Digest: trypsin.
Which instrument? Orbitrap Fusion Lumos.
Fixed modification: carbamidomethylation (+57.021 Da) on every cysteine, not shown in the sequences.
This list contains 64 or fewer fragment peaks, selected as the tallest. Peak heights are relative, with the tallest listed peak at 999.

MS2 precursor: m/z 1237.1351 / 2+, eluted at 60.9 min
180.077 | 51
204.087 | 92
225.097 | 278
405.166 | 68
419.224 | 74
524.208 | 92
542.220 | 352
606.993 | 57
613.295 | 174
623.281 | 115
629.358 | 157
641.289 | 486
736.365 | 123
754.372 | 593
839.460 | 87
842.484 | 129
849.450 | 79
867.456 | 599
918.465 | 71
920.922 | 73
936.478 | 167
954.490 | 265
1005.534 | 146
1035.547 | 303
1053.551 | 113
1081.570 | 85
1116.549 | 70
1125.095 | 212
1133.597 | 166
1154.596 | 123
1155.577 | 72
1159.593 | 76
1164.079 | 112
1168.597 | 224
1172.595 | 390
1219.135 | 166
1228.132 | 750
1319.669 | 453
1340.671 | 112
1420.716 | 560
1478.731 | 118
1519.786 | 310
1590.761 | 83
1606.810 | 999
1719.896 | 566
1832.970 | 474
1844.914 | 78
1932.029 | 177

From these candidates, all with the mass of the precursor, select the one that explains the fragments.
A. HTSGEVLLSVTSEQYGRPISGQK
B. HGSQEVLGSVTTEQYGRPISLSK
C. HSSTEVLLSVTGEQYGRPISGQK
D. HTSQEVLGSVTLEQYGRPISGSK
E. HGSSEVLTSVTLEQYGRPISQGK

Answer: C

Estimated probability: 0.99
Peak assignments: [(419.224, "y4"), (629.358, "y6"), (842.484, "y8"), (1005.534, "y9"), (1133.597, "y10"), (1319.669, "y12"), (1420.716, "y13"), (1519.786, "y14"), (1606.810, "y15"), (1719.896, "y16"), (1832.970, "y17"), (1932.029, "y18"), (1081.570, "y20^2+"), (1125.095, "y21^2+"), (1168.597, "y22^2+"), (225.097, "b2"), (542.220, "b5"), (641.289, "b6"), (754.372, "b7"), (867.456, "b8"), (954.490, "b9"), (1053.551, "b10"), (1154.596, "b11"), (1340.671, "b13"), (1844.914, "b17"), (1164.079, "b22^2+"), (1159.593, "y22-H2O^2+"), (524.208, "b5-H2O"), (623.281, "b6-H2O"), (736.365, "b7-H2O"), (849.450, "b8-H2O"), (936.478, "b9-H2O"), (1035.547, "b10-H2O"), (1155.577, "b22-NH3^2+"), (613.295, "a6"), (839.460, "a8"), (1228.132, "p-H2O^2+")]